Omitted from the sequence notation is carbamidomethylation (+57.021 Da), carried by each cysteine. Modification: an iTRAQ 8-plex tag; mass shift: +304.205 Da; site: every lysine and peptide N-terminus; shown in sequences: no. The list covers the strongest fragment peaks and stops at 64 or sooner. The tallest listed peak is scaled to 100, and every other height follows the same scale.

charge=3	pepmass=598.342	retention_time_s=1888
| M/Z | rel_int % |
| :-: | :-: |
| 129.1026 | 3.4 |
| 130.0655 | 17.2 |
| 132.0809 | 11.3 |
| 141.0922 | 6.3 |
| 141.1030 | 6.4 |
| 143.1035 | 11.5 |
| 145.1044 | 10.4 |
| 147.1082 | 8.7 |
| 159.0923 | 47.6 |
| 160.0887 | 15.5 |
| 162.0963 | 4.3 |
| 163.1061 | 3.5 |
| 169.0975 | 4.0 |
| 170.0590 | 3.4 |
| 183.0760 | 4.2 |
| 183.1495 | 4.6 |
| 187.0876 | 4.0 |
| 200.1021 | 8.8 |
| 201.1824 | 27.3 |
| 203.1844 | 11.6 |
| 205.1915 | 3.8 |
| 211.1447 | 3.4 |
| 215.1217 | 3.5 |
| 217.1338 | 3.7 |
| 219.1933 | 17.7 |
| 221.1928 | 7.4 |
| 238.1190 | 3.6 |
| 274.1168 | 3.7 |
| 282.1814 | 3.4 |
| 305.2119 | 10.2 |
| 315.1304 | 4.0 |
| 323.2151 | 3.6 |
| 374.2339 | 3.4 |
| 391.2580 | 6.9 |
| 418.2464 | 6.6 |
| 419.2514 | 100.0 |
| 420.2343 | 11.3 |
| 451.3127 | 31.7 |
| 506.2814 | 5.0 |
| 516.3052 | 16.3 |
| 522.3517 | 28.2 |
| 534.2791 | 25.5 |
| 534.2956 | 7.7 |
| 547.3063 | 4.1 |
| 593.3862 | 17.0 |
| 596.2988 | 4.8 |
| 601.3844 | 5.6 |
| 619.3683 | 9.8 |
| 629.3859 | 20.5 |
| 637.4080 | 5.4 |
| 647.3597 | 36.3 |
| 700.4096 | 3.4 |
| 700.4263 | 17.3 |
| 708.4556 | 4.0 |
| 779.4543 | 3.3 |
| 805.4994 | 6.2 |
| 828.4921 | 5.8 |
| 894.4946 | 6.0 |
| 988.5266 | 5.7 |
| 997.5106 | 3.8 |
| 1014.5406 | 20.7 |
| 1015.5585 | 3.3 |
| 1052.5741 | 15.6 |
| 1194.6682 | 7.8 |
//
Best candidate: DNLPPFPASVK (90%)
Modified residues: only the fixed ones | Molecular formula: C69[13C]14H133N19[15N]2O22 | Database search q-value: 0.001 | Precursor neutral mass: 1792.004 Da
Peak annotations: 451.3127 (y1); 637.4080 (y3); 708.4556 (y4); 805.4994 (y5); 420.2343 (b1); 534.2791 (b2); 647.3597 (b3); 988.5266 (b6); 516.3052 (y7-18^2); 506.2814 (a2); 619.3683 (a3)

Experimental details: The sample is from Mus musculus. Sample conditions: material: cultured fibroblast cells; time: 24 h treatment; medium: DMEM with 10% fetal bovine serum; mixed in run: normal NIH-3T3 and Ras-transformed NIH-3T3 cells treated with vehicle (DMSO), geldanamycin, PU-H71 or pochoxime A. Proteins were digested with trypsin. Instrument used: TripleTOF 5600.